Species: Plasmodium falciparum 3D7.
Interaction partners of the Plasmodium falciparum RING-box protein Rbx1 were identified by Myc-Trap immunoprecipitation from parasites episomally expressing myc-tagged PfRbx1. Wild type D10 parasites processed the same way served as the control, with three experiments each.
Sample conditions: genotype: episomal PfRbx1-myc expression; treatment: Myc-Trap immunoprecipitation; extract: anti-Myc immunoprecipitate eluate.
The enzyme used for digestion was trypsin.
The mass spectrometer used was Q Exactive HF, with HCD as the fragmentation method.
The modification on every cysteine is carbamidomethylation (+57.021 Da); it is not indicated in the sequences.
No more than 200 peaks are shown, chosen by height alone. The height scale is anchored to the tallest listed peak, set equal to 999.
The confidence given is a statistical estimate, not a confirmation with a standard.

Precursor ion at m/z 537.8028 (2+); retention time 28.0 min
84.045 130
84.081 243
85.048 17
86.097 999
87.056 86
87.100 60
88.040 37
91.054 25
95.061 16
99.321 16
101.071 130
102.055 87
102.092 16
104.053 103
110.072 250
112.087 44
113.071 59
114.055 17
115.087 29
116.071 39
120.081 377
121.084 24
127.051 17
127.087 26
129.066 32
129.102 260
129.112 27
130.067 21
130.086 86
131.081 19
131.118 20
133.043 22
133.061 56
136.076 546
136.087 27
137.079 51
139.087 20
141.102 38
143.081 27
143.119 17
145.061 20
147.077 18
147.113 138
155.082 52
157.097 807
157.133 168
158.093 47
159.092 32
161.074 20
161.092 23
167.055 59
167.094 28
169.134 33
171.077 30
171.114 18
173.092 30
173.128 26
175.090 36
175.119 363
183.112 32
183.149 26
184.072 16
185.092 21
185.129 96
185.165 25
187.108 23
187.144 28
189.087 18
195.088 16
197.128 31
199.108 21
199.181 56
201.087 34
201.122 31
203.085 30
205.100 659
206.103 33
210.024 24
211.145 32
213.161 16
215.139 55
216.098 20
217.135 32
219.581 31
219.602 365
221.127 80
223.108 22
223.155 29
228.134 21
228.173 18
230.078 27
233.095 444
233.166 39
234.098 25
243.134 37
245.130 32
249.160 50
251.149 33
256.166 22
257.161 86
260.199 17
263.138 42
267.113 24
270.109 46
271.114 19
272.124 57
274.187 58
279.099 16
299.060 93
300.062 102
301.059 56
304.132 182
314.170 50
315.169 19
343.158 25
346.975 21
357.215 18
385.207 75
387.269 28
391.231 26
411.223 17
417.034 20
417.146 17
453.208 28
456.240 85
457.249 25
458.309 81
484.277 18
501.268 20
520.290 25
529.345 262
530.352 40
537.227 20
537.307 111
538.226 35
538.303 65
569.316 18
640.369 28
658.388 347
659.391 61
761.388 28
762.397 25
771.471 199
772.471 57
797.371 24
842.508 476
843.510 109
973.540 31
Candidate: TMAIEAAIVR
Confidence: firm, 99%
Competing matches: none in contention
Formula: C46H83N13O14S
Mass error: +0.7 ppm
Share of listed intensity explained: 48%
Bond coverage: 9 of 9
Organism: Plasmodium falciparum
Precursor neutral mass: 1073.591 Da
Fragment assignments: 175.119 [y1] | 274.187 [y2] | 387.269 [y3] | 458.309 [y4] | 529.345 [y5] | 658.388 [y6] | 771.471 [y7] | 842.508 [y8] | 973.540 [y9] | 233.095 [b2] | 304.132 [b3] | 158.093 [y1-NH3] | 257.161 [y2-NH3] | 205.100 [a2] | 115.087 [int. AA-CO] | 143.081 [int. AA] | 157.133 [int. AI-CO] | 173.092 [int. EA-CO] | 175.090 [int. MA-CO] | 185.129 [int. AI] | 185.165 [int. IV-CO] | 201.087 [int. EA] | 203.085 [int. MA] | 213.161 [int. IV] | 215.139 [int. IE-CO] | 243.134 [int. IE] | 256.166 [int. AAI] | 272.124 [int. EAA] | 314.170 [int. AIE] | 385.207 [int. AIEA] | 84.045 [imm E-H2O] | 86.097 [imm L/I] | 102.055 [imm E] | 104.053 [imm M] | 112.087 [imm R-NH3] | 129.112 [imm R] | 85.048 [imm E-H2O 13C] | 87.100 [imm L/I 13C] | 206.103 [a2 13C] | 234.098 [b2 13C] | 530.352 [y5 13C] | 659.391 [y6 13C] | 772.471 [y7 13C] | 843.510 [y8 13C]